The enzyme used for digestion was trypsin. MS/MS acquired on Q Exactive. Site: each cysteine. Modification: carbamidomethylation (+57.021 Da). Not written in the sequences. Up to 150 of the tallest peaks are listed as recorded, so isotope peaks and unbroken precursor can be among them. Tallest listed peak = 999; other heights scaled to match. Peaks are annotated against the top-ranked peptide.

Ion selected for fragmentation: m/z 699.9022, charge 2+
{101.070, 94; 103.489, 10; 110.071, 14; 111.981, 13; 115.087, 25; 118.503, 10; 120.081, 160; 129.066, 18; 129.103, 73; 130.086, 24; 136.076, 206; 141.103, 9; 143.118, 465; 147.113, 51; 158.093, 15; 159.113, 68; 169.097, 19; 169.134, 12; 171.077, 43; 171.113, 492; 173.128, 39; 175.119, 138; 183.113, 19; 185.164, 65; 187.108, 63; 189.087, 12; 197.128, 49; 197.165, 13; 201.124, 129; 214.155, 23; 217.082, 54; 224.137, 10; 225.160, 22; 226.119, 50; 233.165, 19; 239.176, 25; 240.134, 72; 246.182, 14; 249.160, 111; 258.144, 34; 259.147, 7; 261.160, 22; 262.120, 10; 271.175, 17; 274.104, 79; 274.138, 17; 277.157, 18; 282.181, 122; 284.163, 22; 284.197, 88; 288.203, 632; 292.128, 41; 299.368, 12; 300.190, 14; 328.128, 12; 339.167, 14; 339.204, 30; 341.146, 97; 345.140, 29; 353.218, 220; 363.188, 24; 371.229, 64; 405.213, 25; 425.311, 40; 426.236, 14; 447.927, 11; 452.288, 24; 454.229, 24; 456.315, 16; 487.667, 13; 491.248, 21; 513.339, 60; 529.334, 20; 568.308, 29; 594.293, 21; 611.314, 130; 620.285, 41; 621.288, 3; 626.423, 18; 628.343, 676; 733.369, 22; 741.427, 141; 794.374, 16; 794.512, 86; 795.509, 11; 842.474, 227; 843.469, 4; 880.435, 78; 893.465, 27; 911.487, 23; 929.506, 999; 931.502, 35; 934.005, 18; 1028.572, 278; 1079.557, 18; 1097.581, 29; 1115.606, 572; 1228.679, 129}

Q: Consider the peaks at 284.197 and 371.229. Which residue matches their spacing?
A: Gap 87.032: serine (S), residue mass 87.032.

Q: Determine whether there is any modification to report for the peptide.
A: No.

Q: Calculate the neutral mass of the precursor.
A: The neutral mass is 1397.790 Da, from (m/z − 1.00728) × 2.

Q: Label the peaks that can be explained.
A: y(8) = 929.506, y(5) = 628.343, y(2) = 288.203, y(10) = 1115.606, b(2) = 171.113, a(2) = 143.118, y(9) = 1028.572, y(7) = 842.474, b(4)-H2O = 353.218, y(6) = 741.427, y(1) = 175.119, y(5)-NH3 = 611.314, internal LS = 201.124, internal VLS-H2O = 282.181, internal PQD = 341.146, imm. Q = 101.070, b(3) = 284.197, internal SV-CO = 159.113, b(4) = 371.229, internal SV = 187.108, internal PQ = 226.119, internal ST-H2O = 171.077, internal LS-CO = 173.128, internal LPQ = 339.204, internal LPQD = 454.229, b(5)-H2O = 452.288, y(8)-H2O = 911.487, internal SV-H2O = 169.097, internal LS-H2O = 183.113, internal SVS = 274.138, y(2)-NH3 = 271.175, y(1)-NH3 = 158.093, internal VLS = 300.190, internal ST = 189.087

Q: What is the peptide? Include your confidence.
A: AVLSVSTLPQDLR - 99%

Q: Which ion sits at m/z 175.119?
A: The peak at m/z 175.119 comes from y(1), that is, the last residue (R), charge 1+.